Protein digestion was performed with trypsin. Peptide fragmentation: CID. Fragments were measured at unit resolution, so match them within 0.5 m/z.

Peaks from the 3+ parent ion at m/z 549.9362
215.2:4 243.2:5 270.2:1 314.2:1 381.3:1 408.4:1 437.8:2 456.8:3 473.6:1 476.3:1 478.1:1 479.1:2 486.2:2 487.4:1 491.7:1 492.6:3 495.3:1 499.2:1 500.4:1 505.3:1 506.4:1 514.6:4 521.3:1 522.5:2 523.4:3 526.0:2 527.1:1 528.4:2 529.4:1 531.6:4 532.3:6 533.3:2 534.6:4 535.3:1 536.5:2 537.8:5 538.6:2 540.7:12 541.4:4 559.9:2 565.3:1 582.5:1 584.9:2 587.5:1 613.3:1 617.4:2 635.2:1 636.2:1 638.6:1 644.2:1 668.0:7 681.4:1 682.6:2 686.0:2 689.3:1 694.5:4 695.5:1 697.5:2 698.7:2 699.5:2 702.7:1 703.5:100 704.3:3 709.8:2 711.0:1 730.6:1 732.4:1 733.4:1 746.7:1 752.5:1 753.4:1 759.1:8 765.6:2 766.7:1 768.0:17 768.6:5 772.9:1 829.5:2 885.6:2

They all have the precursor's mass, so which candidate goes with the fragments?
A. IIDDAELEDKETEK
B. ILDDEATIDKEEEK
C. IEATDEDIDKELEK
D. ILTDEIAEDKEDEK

C - IEATDEDIDKELEK.

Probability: 0.99
Ion assignments: y_7²⁺ (437.8), y_9²⁺ (559.9), y_10²⁺ (617.4), y_11²⁺ (668.0), y_12²⁺ (703.5), y_13²⁺ (768.0), b_2 (243.2), y_13-H2O²⁺ (759.1), a_2 (215.2)